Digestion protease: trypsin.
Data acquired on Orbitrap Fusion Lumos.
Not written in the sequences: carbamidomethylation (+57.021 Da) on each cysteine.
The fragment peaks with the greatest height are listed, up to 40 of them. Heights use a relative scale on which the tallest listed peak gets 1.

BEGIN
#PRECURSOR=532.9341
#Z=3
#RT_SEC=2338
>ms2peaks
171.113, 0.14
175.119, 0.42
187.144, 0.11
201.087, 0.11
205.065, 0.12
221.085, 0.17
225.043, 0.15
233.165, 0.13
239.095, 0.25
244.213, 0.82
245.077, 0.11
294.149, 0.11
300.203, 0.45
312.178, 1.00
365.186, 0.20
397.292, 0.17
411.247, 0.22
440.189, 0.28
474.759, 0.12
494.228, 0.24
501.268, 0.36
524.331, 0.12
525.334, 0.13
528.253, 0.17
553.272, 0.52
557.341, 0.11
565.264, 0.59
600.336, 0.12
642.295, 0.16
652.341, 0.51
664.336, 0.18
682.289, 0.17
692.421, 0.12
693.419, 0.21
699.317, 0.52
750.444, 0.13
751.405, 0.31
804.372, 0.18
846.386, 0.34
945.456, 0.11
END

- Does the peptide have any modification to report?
  No modifications to list.

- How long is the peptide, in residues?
  It contains 14 residues.

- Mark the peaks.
  m/z 175.12: y1
m/z 312.18: y2
m/z 528.25: y4
m/z 642.30: y5
m/z 699.32: y6
m/z 846.39: y7
m/z 945.46: y8
m/z 440.19: b4
m/z 553.27: b5
m/z 652.34: b6
m/z 751.41: b7
m/z 682.29: y6-NH3

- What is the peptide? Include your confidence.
  SNTHIVVFGNTDHR - firm

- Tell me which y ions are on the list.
  y1, y2, y4, y5, y6, y7 and y8.

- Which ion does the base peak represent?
  Peak at m/z 312.178, assigned y2: the last 2 residues (HR), charge 1+.

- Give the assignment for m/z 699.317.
  The peak at m/z 699.317 comes from y6, that is, the last 6 residues (GNTDHR), charge 1+.